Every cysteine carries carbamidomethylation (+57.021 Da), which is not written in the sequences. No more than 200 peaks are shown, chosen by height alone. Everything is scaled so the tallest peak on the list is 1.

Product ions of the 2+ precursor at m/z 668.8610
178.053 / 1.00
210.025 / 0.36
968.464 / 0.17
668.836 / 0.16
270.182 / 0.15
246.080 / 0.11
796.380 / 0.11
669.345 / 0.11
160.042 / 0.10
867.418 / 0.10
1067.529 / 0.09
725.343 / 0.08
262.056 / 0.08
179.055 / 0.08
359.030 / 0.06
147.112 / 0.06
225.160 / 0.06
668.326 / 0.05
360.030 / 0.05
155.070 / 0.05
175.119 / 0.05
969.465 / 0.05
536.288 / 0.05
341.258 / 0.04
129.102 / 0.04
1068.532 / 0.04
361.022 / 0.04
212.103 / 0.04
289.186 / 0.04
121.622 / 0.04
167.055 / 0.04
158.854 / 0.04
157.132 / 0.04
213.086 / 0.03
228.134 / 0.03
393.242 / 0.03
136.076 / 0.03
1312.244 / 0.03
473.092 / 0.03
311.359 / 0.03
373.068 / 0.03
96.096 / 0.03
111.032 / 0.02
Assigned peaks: 129.102 is a(2); 136.076 is Y immonium; 147.112 is y(1); 270.182 is b(3); 289.186 is y(3); 725.343 is y(7); 796.380 is y(8); 867.418 is y(9); 968.464 is y(10); 969.465 is y(10) iso1; 1067.529 is y(11); 1068.532 is y(11) iso1
Hits:
1. VGIVTAAGYTDAAK | near certain, 99%
Molecular formula: C59H97N15O20 | Monoisotopic mass: 1335.7034 Da | Mass error: +3.0 ppm | Matched intensity: 25% | Bonds covered: 7 of 13 | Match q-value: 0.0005 | Source protein: IMP-specific 5'-nucleotidase 1 (ASPBRDRAFT_210144, A0A1L9U987) | Protein positions: 185-198 | Organism: Aspergillus brasiliensis | Neutral mass: 1335.707 Da | Order taken from the database: V1-I3, G8-D11

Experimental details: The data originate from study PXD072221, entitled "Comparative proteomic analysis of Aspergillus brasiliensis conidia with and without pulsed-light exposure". The sample comes from Aspergillus brasiliensis CBS 101740. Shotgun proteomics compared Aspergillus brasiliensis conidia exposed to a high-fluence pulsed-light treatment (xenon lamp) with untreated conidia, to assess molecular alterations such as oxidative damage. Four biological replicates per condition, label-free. Recorded for this sample: strain: CBS 101740; material: conidia; treatment: pulsed light; dose: 1.24 J/cm2. The digest was prepared with trypsin. Tandem mass spectra were obtained on Q Exactive HF.